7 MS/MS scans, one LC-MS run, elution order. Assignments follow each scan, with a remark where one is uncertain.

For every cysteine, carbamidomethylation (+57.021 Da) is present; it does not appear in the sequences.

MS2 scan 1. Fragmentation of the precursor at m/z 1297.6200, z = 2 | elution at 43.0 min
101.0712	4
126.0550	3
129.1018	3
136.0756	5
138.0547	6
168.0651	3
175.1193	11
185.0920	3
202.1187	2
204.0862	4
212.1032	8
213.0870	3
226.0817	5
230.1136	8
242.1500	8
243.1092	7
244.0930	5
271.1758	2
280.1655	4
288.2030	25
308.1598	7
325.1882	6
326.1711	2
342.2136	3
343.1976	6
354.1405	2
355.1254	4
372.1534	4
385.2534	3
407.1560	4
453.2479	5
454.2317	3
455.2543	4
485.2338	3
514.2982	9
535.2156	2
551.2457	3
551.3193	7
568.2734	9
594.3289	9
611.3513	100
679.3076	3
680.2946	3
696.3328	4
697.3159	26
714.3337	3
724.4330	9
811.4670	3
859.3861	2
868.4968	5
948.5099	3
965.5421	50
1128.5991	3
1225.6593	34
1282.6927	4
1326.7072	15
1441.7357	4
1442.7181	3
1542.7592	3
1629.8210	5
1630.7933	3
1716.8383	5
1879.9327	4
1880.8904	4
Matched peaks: 175.12 y1, 288.20 y2, 514.30 y4, 611.35 y5, 724.43 y6, 811.47 y7, 868.50 y8, 965.54 y9, 1128.60 y10, 1225.66 y11, 1326.71 y12, 1441.74 y13, 1629.82 y15, 1716.84 y16, 230.11 b2, 343.20 b3, 271.18 y2-NH3, 594.33 y5-NH3, 948.51 y9-NH3, 212.10 b2-H2O, 213.09 b2-NH3, 325.19 b3-H2O, 326.17 b3-NH3, 453.25 b4-H2O, 454.23 b4-NH3, 568.27 b5-NH3, 696.33 b6-H2O, 697.32 b6-NH3, 859.39 b7-H2O, 101.07 a1, 202.12 a2, 226.08 internal NE-H2O, 242.15 internal LQ, 243.11 internal QN, 244.09 internal NE, 354.14 internal QNE-H2O, 372.15 internal QNE, 407.16 internal NEY, 485.23 internal LQNE, 535.22 internal QNEY, 136.08 imm Y
Sequence: QTLQNEYSSTDTPYPGSLPPELR as its M+1 isotope
Certainty: high
Modifications: none | Explained intensity: 83% | Neutral mass: 2593.225 Da (M+1 peak)

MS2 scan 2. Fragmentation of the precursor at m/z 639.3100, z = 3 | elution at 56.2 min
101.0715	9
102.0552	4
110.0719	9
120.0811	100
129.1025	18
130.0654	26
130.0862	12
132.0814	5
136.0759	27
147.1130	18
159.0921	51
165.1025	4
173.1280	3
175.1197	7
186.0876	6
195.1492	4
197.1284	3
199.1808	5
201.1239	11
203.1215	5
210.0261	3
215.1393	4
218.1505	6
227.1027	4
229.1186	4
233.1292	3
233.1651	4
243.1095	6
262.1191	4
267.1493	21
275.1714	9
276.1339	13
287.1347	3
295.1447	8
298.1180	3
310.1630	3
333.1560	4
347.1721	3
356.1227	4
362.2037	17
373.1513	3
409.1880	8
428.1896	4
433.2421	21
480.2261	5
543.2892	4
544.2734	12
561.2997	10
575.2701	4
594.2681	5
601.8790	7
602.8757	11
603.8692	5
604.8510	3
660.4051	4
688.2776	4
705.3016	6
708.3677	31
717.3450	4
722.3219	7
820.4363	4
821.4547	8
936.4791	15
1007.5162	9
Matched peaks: 147.11 y1, 218.15 y2, 275.17 y3, 362.20 y4, 433.24 y5, 561.30 y6, 708.37 y7, 821.45 y8, 936.48 y9, 1007.52 y10, 295.14 b2, 409.19 b3, 480.23 b4, 594.27 b5, 722.32 b6, 129.10 y1-H2O, 130.09 y1-NH3, 201.12 y2-NH3, 543.29 y6-H2O, 544.27 y6-NH3, 705.30 b6-NH3, 267.15 a2, 186.09 internal NA, 229.12 internal DI, 243.11 internal NQ, 262.12 internal FN, 276.13 internal FQ, 287.13 internal QAS, 333.16 internal FNA, 347.17 internal FQA, 373.15 internal WAD, 428.19 internal NANQ, 101.07 imm Q, 120.08 imm F, 159.09 imm W
Sequence: FFNANQWADIFQASGAK as its M+1 isotope
Certainty: high
Modifications: none | Explained intensity: 73% | Neutral mass: 1914.908 Da (M+1 peak)

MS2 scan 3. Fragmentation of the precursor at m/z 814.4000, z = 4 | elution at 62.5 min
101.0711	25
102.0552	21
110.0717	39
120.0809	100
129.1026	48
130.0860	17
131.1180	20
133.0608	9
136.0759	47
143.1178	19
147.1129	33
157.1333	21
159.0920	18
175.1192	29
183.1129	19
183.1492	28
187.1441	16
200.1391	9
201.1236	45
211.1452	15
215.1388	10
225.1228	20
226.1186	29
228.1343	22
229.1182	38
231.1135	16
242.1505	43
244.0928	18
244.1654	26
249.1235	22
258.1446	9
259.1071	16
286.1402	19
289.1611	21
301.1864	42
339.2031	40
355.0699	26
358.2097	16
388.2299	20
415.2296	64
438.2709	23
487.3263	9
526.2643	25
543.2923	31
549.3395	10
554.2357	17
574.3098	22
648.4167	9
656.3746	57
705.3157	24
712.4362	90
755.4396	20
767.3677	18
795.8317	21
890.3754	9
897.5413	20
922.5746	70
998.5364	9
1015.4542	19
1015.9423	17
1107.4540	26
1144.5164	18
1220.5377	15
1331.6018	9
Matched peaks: 147.11 y1, 301.19 y3, 358.21 y4, 415.23 y5, 543.29 y6, 656.37 y7, 755.44 y8, 998.54 y10, 229.12 b2, 286.14 b3, 767.37 b8, 1015.45 b19++, 129.10 y1-H2O, 130.09 y1-NH3, 526.26 y6-NH3, 201.12 a2, 258.14 a3, 101.07 imm Q, 102.06 imm E, 110.07 imm H, 120.08 imm F
Sequence: LDGVSSHALSDSSTEFMHQIIDQVLQGGPGK as its M+1 isotope
Certainty: high
Could also be: LDGVSSHALSDSSTEFMHQ[Deamidated]IIDQVLQGGPGK - very low
The 1 Da shift has two readings: isotope or deamidation.
Modifications: none | Explained intensity: 41% | Neutral mass: 3253.571 Da (M+1 peak)

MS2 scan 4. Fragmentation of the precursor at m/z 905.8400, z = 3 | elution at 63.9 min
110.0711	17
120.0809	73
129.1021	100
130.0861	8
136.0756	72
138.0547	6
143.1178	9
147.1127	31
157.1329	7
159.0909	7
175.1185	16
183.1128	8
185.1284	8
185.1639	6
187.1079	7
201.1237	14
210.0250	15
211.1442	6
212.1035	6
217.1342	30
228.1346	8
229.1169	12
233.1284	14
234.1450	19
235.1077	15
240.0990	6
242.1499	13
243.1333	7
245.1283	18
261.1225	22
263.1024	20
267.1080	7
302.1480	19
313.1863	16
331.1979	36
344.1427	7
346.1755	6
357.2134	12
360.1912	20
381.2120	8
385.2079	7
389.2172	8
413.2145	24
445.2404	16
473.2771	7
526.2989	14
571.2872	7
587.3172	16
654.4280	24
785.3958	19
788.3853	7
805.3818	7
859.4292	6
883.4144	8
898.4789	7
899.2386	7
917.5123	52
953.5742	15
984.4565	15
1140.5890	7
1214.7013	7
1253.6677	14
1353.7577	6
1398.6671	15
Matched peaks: 147.11 y1, 234.15 y2, 331.20 y3, 445.24 y4, 917.51 y8, 357.21 b3, 129.10 y1-H2O, 130.09 y1-NH3, 313.19 y3-H2O, 242.15 internal IAG, 360.19 internal PYV, 473.28 internal IPYV, 587.32 internal PYVLN, 120.08 imm F, 136.08 imm Y
Sequence: LKDIAGEFKEQLQALIPYVLNPSK as its M+1 isotope
Certainty: low
Could also be: LKDIAGEFKEQLQ[Deamidated]ALIPYVLNPSK - very low; LKDIAGEFKEQ[Deamidated]LQALIPYVLNPSK - very low
Neutral mass: 2714.498 Da (M+1 peak)

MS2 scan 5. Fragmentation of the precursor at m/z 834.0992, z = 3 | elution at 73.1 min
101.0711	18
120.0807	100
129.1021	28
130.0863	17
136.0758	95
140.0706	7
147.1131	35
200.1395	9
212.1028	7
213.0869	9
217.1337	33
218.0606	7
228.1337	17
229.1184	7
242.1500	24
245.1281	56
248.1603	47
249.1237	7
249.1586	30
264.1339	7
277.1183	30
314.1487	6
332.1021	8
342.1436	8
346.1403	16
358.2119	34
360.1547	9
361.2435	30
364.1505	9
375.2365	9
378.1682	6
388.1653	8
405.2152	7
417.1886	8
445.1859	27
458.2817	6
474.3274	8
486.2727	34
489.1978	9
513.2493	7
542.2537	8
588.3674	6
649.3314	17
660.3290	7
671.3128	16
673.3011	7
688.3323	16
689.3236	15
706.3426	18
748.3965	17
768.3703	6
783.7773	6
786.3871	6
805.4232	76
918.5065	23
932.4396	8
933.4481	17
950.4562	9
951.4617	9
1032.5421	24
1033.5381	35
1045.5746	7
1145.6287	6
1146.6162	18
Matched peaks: 147.11 y1, 248.16 y2, 361.24 y3, 474.33 y4, 588.37 y5, 748.40 y6, 805.42 y7, 918.51 y8, 1033.54 y9, 1146.62 y10, 706.34 b6, 950.46 b8, 129.10 y1-H2O, 130.09 y1-NH3, 212.10 b2-H2O, 213.09 b2-NH3, 360.15 b3-NH3, 489.20 b4-NH3, 688.33 b6-H2O, 689.32 b6-NH3, 932.44 b8-H2O, 933.45 b8-NH3, 101.07 a1, 200.14 internal NL-CO, 217.13 internal PF-CO, 218.06 internal GC, 228.13 internal NL, 229.12 internal IN[Deamidated], 242.15 internal LQ, 245.13 internal PF, 249.12 internal TF, 277.12 internal FE, 332.10 internal GCN, 346.14 internal FES-H2O, 358.21 internal LPF, 364.15 internal FES, 378.17 internal TFE, 388.17 internal CNL, 405.22 internal LQY, 445.19 internal LGCN, 486.27 internal PFLQ, 649.33 internal PFLQY, 120.08 imm F, 136.08 imm Y, 951.46 b8 isotope
Sequence: QTFESLPFLQYIN[Deamidated]LGCNLITK
Certainty: high
Could also be: QTFESLPFLQ[Deamidated]YINLGCNLITK - very low
The peaks do not settle the modification site.
Modifications: deamidation on N13 | Explained intensity: 85% | Neutral mass: 2499.276 Da

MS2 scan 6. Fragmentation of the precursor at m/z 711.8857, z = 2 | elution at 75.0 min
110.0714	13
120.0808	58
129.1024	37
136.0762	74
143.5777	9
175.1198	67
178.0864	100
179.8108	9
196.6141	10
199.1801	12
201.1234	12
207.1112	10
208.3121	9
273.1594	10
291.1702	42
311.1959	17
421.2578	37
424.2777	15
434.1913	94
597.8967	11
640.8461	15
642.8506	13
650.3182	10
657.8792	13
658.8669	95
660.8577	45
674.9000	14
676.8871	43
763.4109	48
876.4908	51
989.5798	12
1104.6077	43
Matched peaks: 175.12 y1, 421.26 y3, 650.32 y5, 763.41 y6, 876.49 y7, 989.58 y8, 1104.61 y9, 434.19 b3, 178.09 a1, 291.17 a2, 120.08 imm F, 136.08 imm Y
Sequence: [Acetyl]-YLDLILNDFVR
Certainty: very high
Modifications: acetylation on the N-terminus | Explained intensity: 61% | Neutral mass: 1421.757 Da

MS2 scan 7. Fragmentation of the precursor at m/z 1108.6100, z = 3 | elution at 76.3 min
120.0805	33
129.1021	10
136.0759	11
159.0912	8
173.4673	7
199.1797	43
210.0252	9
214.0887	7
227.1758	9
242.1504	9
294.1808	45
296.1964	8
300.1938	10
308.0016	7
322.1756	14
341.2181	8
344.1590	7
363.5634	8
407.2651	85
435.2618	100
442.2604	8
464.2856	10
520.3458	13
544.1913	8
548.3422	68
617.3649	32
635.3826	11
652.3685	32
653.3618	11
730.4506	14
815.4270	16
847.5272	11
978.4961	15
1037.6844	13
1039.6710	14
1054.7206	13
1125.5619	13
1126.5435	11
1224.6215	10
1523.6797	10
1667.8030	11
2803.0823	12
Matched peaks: 294.18 y2, 407.27 y3, 464.29 y4, 652.37 y6, 815.43 y7, 978.50 y8, 1125.56 y9, 1224.62 y10, 322.18 b3, 435.26 b4, 548.34 b5, 635.38 b6, 847.53 b8, 129.10 y1-H2O, 617.36 b6-H2O, 730.45 b7-H2O, 520.35 a5, 199.18 internal II-CO, 227.18 internal II, 242.15 internal LQ, 300.19 internal SIV, 341.22 internal VLQ, 344.16 internal SQQ, 120.08 imm F, 136.08 imm Y
Sequence: [Gln->pyro-Glu]-QPIIISIVLQLSQQLSGINAVFYYSTGIFK
Certainty: high
Modifications: cyclisation to pyroglutamate on the N-terminus | Explained intensity: 79% | Neutral mass: 3322.808 Da

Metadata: Species: Homo sapiens. Experimental condition: material: ejaculated spermatozoa. The protease used was trypsin. How were the ions fragmented? By HCD.